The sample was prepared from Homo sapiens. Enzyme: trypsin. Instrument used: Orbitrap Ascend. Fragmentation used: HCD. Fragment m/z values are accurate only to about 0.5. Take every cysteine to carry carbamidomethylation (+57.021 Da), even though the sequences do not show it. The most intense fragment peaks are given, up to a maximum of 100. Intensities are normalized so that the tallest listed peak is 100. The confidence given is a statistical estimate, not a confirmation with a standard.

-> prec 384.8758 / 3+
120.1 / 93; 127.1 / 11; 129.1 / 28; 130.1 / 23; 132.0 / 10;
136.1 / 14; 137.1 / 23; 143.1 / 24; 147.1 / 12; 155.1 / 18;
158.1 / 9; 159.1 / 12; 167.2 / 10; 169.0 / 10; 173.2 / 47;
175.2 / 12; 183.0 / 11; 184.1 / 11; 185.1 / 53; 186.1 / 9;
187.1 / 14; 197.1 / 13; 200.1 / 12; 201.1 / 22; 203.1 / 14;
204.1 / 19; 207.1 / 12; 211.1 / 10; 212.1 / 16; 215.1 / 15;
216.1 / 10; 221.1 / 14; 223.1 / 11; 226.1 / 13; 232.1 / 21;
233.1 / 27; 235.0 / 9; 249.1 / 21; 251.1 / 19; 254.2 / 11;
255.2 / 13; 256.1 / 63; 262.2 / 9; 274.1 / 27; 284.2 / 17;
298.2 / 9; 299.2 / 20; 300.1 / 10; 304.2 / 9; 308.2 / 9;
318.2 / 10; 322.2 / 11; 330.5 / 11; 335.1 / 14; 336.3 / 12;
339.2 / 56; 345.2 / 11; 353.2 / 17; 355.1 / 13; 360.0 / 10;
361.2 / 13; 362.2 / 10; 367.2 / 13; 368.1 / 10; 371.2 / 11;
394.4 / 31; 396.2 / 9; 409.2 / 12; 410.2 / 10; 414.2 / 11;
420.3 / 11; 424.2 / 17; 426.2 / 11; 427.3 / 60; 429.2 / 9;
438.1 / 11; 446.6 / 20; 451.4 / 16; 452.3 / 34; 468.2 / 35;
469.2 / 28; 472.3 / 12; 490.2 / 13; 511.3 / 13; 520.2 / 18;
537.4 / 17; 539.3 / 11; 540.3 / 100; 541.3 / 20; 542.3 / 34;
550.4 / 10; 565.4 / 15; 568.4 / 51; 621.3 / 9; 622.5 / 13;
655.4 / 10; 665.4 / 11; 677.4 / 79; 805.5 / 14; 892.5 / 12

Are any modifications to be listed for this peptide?
Yes, record a heavy SILAC label on R9.

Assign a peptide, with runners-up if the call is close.
IFSQHLQNR[+10.0083]
Estimated confidence: near certain

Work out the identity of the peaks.
120.1 [immonium F] | 167.2 [y1-H2O] | 185.1 [y1] | 299.2 [y2] | 339.2 [y5++] | 409.2 [y3-H2O] | 427.3 [y3] | 520.2 [y8++] | 540.3 [y4] | 541.3 [y4 M+1] | 677.4 [y5] | 805.5 [y6] | 892.5 [y7]

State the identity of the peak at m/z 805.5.
Ion y6 is the peak at m/z 805.5: the last 6 residues (QHLQNR), charge 1+.

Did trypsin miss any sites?
None present.

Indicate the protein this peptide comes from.
Presequence protease, mitochondrial (PITRM1, Q5JRX3), residues 216 to 224.

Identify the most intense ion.
The peak at m/z 540.3 is assigned to y4, which represents the last 4 residues (LQNR), charge 1+.